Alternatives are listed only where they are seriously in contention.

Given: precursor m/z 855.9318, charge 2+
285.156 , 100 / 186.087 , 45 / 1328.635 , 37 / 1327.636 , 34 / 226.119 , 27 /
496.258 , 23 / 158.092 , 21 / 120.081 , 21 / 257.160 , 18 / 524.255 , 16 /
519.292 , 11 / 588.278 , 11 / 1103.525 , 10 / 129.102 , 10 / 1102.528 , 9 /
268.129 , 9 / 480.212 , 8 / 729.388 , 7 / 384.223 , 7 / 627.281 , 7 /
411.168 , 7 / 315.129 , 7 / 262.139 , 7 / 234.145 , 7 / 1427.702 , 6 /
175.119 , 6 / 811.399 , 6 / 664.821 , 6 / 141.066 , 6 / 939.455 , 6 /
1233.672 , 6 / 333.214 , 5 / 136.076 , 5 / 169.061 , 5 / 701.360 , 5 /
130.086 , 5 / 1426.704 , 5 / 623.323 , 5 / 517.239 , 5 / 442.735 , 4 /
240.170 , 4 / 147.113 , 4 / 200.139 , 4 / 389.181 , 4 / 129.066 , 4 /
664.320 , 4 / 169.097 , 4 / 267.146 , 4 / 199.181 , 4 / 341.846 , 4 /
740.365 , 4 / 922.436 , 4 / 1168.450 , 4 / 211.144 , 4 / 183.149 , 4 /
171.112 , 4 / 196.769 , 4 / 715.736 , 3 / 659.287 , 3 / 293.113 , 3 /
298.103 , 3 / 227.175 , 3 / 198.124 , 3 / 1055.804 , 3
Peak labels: 120.081 -> imm F, 129.102 -> y1-H2O, 130.086 -> y1-NH3, 136.076 -> imm Y, 147.113 -> y1, 158.092 -> a2, 169.061 -> b2-NH3, 171.112 -> int(AV), 186.087 -> b2, 198.124 -> int(PQ-CO), 226.119 -> int(PQ), 257.160 -> a3, 262.139 -> y2, 267.146 -> b3-H2O, 268.129 -> b3-NH3, 285.156 -> b3, 384.223 -> b4, 389.181 -> int(PQY), 480.212 -> y4, 517.239 -> int(PQYQ), 588.278 -> int(PQYQA), 627.281 -> y5, 664.320 -> y11++, 664.821 -> y11++ iso1, 701.360 -> int(PQYQAL), 740.365 -> y6, 811.399 -> y7, 922.436 -> y8-NH3, 939.455 -> y8, 1102.528 -> y9, 1103.525 -> y9 iso1, 1327.636 -> y11, 1328.635 -> y11 iso1, 1426.704 -> y12, 1427.702 -> y12 iso1
Shortlist: {"NAVVPQYQALFSMDK": "99%"}
Mods: none
Formula: C77H119N19O23S
Calculated mass: 1709.8447 Da
Bonds covered: 11 of 14
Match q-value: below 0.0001
Source protein: ATP-dependent clpX-like chaperone, mitochondrial (clpxb, A0A8C4NR75)
Protein's organism: Dicentrarchus labrax
Neutral mass: 1709.849 Da
Order not fixed by the main ion series: N1-A2, P5-Q6, S12-M13

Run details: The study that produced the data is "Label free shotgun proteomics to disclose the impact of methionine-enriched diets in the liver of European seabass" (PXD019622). The sample analysed here came from Dicentrarchus labrax. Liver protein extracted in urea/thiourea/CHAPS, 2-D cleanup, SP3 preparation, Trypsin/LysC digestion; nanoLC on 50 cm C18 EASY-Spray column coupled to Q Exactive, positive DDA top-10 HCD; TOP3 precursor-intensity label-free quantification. The sample: material: liver; time: 85 days of feeding. Proteolytic enzyme: trypsin. Measurements were performed with Q Exactive as the instrument.